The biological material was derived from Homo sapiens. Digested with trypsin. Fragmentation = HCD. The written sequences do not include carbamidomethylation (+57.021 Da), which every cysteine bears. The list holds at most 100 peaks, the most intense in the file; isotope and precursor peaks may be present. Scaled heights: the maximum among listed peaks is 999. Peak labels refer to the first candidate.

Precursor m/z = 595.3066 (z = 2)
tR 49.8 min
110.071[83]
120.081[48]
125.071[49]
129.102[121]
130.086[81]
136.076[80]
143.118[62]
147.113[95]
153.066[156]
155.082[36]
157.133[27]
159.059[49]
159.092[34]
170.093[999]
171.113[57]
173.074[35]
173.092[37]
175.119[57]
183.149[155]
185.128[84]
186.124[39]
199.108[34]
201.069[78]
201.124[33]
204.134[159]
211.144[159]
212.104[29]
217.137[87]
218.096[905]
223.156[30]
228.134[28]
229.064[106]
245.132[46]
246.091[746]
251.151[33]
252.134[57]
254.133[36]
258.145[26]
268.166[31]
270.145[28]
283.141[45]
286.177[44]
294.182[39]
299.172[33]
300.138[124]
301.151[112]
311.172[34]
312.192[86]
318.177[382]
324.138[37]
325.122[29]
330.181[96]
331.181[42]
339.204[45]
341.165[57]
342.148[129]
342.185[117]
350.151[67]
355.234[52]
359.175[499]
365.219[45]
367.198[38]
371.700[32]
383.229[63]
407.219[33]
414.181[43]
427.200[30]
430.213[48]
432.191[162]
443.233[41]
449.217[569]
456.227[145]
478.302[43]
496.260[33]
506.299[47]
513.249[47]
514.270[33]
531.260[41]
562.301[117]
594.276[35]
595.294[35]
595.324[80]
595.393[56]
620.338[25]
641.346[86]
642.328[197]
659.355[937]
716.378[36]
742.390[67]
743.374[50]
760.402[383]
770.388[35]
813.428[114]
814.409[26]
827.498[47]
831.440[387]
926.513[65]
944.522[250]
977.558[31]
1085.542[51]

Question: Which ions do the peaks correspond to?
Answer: 129.102: y1-H2O, 130.086: y1-NH3, 147.113: y1, 155.082: int AT-H2O, 157.133: int LA-CO, 171.113: int TP-CO, 173.092: int AT, 183.149: int PI-CO, 185.128: int LA, 186.124: y2-H2O, 199.108: int TP, 204.134: y2, 211.144: int PI, 217.137: int ML-CO, 218.096: a2, 229.064: b2-NH3, 245.132: int ML, 246.091: b2, 252.134: int ATP-H2O, 268.166: int LAT-H2O, 270.145: int ATP, 286.177: int LAT, 294.182: int TPI-H2O, 301.151: y3-NH3, 312.192: int TPI, 318.177: y3, 330.181: y6++, 341.165: b3-H2O, 342.148: b3-NH3, 342.185: int PIM, 359.175: b3, 371.700: y7-H2O++, 383.229: int LATP, 407.219: y8-H2O++, 430.213: b4, 432.191: y4-NH3, 443.233: int TPIM, 449.217: y4, 456.227: int PIMN, 513.249: b5-H2O, 531.260: b5, 562.301: y5, 642.328: y6-NH3, 659.355: y6, 742.390: y7-H2O, 743.374: y7-NH3, 760.402: y7, 813.428: y8-H2O, 814.409: y8-NH3, 831.440: y8, 926.513: y9-H2O, 944.522: y9

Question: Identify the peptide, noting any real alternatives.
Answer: NMLATPIMNGK 0.99

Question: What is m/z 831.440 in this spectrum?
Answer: mz=831.440; ion=y8; description=the last 8 residues (ATPIMNGK), charge 1+

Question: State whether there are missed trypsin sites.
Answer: Missed sites: 0.

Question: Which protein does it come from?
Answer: Rod cGMP-specific 3',5'-cyclic phosphodiesterase subunit beta (PDE6B, P35913), residues 174 to 184.